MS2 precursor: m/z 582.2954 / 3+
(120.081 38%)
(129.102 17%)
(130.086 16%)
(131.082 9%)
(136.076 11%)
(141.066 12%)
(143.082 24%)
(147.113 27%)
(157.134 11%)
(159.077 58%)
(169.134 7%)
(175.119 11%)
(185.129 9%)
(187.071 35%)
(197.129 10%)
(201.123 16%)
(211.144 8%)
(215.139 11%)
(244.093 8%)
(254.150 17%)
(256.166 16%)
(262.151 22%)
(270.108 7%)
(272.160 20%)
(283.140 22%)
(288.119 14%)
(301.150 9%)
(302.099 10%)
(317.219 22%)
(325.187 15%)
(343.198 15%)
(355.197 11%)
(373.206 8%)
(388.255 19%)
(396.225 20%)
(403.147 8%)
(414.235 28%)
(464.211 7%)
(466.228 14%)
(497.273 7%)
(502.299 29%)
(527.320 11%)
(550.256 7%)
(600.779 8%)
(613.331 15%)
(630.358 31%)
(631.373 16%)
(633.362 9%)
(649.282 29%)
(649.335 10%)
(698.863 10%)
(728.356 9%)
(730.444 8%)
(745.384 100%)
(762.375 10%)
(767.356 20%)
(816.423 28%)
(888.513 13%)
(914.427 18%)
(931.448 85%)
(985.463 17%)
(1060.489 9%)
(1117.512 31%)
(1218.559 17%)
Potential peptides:
* AAISALTGEN[Deamidated]ADQNAGIK - 99%
Modifications: deamidation on N10
Intensity explained: 75%
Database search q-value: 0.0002
Stretches of unproven order: G16-I17
Peak identities:
129.102  y1-H2O
130.086  y1-NH3
131.082  SA-CO internal
141.066  SA-H2O internal
143.082  b2
147.113  y1
157.134  AI-CO internal
159.077  SA internal
185.129  AI internal
187.071  GE internal
197.129  LT-H2O internal
201.123  IS internal
215.139  LT internal
244.093  DQ internal
254.150  AIS-H2O internal
256.166  b3
270.108  TGE-H2O internal
272.160  AIS internal
288.119  TGE internal
302.099  GEN[Deamidated] internal
317.219  y3
325.187  b4-H2O
343.198  b4
373.206  SALT internal
388.255  y4
396.225  b5-H2O
403.147  TGEN[Deamidated] internal
414.235  b5
466.228  y9++
502.299  y5
527.320  b6
550.256  y11-H2O++
600.779  y12-H2O++
613.331  y6-NH3
630.358  y6
728.356  y7-NH3
745.384  y7
816.423  y8
914.427  y9-NH3
931.448  y9
1060.489  y10
1117.512  y11
1218.559  y12

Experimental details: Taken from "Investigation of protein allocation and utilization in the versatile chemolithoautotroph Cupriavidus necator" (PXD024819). Sample organism: Cupriavidus necator H16. Sample conditions: strain: H16 (DSM 428); genome: GCA_000009285.2; material: whole cells; setting: chemostat steady state; medium: minimal medium, ammonium limitation (fructose carbon source); dilution rate: 0.25 per hour. Protease used: trypsin. Acquired on Q Exactive HF with HCD.